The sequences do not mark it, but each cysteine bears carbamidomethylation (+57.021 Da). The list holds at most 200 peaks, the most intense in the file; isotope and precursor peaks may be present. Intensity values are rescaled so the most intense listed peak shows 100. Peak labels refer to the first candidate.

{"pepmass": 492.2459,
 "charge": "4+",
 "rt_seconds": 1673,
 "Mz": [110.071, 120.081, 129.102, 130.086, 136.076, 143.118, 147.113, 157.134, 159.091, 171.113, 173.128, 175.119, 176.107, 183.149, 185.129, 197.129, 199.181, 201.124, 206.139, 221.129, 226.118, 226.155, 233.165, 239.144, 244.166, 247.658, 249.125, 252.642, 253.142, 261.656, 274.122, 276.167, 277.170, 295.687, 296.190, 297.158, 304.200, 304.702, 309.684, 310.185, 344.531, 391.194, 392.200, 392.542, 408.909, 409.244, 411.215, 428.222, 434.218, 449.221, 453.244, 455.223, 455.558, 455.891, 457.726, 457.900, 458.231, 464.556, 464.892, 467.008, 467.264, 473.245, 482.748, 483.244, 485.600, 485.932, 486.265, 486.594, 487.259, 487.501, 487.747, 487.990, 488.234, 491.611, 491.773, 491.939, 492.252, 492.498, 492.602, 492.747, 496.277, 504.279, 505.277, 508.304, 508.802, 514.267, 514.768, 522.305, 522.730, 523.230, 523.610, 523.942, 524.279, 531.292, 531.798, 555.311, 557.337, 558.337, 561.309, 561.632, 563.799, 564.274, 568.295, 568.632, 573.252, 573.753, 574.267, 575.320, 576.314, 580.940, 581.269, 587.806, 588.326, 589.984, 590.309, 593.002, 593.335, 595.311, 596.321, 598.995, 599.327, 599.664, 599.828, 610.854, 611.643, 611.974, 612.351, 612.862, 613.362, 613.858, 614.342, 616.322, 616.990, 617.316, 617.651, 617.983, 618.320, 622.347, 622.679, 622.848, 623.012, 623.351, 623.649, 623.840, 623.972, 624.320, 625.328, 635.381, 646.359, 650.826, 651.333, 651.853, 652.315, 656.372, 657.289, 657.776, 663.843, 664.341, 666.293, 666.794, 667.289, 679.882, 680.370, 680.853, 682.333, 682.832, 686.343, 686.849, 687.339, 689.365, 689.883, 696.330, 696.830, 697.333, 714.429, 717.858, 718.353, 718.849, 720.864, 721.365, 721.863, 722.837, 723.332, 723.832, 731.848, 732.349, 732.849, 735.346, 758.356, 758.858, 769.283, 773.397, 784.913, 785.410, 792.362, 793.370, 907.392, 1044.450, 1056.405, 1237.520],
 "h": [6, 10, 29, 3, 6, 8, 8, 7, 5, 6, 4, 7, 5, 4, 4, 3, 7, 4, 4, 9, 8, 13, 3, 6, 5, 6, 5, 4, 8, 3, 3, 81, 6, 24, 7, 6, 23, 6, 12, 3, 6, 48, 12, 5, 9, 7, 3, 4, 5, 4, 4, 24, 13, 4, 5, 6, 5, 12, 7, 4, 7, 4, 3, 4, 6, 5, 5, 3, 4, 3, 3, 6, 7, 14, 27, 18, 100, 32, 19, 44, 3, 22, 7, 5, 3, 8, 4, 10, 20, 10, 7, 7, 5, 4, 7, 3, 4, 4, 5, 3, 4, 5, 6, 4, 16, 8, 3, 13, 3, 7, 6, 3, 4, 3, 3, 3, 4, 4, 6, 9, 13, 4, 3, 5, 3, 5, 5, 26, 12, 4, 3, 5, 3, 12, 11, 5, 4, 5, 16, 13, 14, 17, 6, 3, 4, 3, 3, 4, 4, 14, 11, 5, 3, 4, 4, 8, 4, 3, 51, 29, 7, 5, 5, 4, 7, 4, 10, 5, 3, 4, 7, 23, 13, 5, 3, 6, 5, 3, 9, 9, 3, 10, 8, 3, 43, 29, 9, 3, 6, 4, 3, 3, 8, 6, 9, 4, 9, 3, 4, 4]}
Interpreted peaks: 175.119 [y1 +R], 276.167 [y2 +T], 391.194 [y3 +D], 504.279 [y4 +L], 252.642 [y4(2+)], 575.320 [y5 +A], 735.346 [y6 +C], 792.362 [y7 +G], 907.392 [y8 +D], 1044.450 [y9 +H], 522.730 [y9(2+)], 573.252 [y10(2+) +T], 666.293 [y11(2+) +W], 722.837 [y12(2+) +I], 758.356 [y13(2+) +A], 580.940 [y15(3+) +PQ], 623.649 [y16(3+) +K], 226.155 [b2 +PK], 522.305 [b5 +PQA], 261.656 [b5(2+)], 635.381 [b6 +I], 587.806 [b10(2+)], 616.322 [b11(2+) +G], 411.215 [b11(3+)], 696.330 [b12(2+) +C], 464.556 [b12(3+)], 731.848 [b13(2+) +A], 488.234 [b13(3+)], 564.274 [b15(3+) +LD], 486.265 [y4-18], 657.289 [y11-18(2+)], 657.776 [y11-17(2+)], 253.142 [b5-17(2+)], 309.684 [b6-17(2+)], 453.244 [b8-17(2+)], 487.747 [precursor-18(4+)], 487.990 [precursor-17(4+)], 157.134 [int(AI-28)], 185.129 [int(AI)], 226.118 [int(PQ)], 297.158 [int(PQA)], 596.321 [int(PQAIW)], 110.071 [imm. H], 159.091 [imm. W], 277.170 [y2 M+1], 310.185 [b6-17(2+) M+1], 392.200 [y3 M+1], 464.892 [b12(3+) M+1], 523.230 [y9(2+) M+1], 573.753 [y10(2+) M+1], 581.269 [y15(3+) M+1], 666.794 [y11(2+) M+1], 667.289 [y11(2+) M+2], 696.830 [b12(2+) M+1], 697.333 [b12(2+) M+2], 723.332 [y12(2+) M+1], 723.832 [y12(2+) M+2], 732.349 [b13(2+) M+1], 732.849 [b13(2+) M+2], 758.858 [y13(2+) M+1], 793.370 [y7 M+1]
Sequence: PKPQAIWTHDGCALDTR
Certainty: 99%
Modifications: only the fixed ones | Molecular formula: C85H132N26O26S | Calculated mass: 1964.9527 Da | Share of listed intensity explained: 39% | Backbone bonds with an ion: 15 of 16 | Precursor neutral mass: 1964.954 Da

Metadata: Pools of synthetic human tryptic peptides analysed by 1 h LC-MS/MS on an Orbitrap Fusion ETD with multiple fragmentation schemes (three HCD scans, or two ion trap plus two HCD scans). Conditions of this sample: run type: standard. Fragmentation = HCD. The sample consists of synthetic peptides.